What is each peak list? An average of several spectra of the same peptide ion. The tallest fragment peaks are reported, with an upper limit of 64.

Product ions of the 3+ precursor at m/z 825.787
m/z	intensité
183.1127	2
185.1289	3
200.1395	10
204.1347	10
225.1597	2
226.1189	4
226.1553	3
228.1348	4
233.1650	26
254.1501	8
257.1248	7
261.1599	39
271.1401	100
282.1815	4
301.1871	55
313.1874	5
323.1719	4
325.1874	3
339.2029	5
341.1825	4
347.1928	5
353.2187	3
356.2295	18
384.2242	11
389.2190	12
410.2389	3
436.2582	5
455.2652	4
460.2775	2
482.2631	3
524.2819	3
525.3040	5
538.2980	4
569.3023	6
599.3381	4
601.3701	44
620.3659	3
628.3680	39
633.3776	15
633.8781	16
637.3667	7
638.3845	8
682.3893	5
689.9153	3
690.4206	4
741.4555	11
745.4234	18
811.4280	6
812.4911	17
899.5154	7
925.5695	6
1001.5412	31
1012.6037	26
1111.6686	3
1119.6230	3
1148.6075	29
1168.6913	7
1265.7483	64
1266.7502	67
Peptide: AIQQQIEN[Deamidated]PLAQQILSGELVPGK
Assignment confidence: 90%
Other candidates: none in contention
Theoretical neutral mass: 2474.3381 Da
From protein: Chaperone protein ClpB (clpB, P63284)
Position in protein: 820-842
Protein's organism: Escherichia coli
Residues the ladder does not order: A1-I2, N8-Q13, L15-V20, G22-K23
Identified fragments: 204.13: y2; 301.19: y3; 899.52: y9; 1012.60: y10; 185.13: b2; 313.19: b3; 569.30: b5; 682.39: b6; 811.43: b7

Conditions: Organism of origin: Escherichia coli. Fragmentation was done with HCD.